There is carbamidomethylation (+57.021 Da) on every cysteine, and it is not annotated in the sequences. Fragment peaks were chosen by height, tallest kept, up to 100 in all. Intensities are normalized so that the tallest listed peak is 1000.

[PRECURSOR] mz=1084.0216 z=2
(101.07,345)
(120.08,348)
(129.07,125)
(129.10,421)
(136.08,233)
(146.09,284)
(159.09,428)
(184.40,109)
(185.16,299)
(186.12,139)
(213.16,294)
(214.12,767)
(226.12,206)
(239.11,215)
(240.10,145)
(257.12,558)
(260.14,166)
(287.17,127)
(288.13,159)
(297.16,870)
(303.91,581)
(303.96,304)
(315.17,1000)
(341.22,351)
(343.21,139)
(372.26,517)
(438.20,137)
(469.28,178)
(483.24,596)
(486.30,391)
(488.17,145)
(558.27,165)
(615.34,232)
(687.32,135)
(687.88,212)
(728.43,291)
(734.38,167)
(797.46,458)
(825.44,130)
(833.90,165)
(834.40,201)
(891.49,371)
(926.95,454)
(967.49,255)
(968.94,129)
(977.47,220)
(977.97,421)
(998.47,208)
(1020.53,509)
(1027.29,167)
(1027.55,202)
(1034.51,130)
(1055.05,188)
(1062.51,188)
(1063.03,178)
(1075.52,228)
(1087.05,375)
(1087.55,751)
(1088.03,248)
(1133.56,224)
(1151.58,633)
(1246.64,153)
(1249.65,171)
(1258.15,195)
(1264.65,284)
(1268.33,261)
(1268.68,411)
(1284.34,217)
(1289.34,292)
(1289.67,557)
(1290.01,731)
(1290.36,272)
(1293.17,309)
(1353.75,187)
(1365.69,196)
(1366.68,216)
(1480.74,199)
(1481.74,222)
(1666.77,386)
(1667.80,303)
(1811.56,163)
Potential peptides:
* (carb)-GITWGEDTLMEYLENPKK	fairly confident
Modified residues: carbamylation on the N-terminus
Monoisotopic mass: 2166.0303 Da
Matched intensity: 50%
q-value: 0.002
Taxon: Mus musculus
Assignments: 129.10 (y1-H2O) | 136.08 (immonium Y) | 159.09 (immonium W) | 186.12 (a2) | 214.12 (b2) | 260.14 (internal-TW-CO) | 287.17 (a3) | 288.13 (internal-TW) | 297.16 (b3-H2O) | 315.17 (b3) | 372.26 (y3) | 469.28 (y4-NH3) | 483.24 (b4-H2O) | 486.30 (y4) | 488.17 (internal-WGED) | 558.27 (b5) | 615.34 (y5) | 687.32 (b6) | 728.43 (y6) | 833.90 (y14++) | 834.40 (y14++ M+1) | 891.49 (y7) | 926.95 (y15++) | 968.94 (y16-NH3++) | 977.47 (y16++) | 977.97 (y16++ M+1) | 998.47 (b9-H2O) | 1020.53 (y8) | 1075.52 (p-NH3++) | 1133.56 (y9-H2O) | 1151.58 (y9) | 1246.64 (y10-H2O) | 1264.65 (y10) | 1365.69 (y11) | 1366.68 (y11 M+1) | 1480.74 (y12) | 1481.74 (y12 M+1) | 1666.77 (y14)

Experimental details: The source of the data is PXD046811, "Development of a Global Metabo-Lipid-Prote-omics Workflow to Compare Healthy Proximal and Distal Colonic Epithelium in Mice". Derived from Mus musculus. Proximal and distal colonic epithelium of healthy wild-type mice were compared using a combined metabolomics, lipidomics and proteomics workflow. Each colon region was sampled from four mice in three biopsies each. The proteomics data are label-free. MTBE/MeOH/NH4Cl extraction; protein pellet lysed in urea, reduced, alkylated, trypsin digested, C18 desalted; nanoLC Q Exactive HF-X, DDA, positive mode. Recorded for this sample: genotype: wild type; health: healthy. Proteins were digested with trypsin. Acquisition details: instrument Q Exactive HF-X, fragmentation HCD.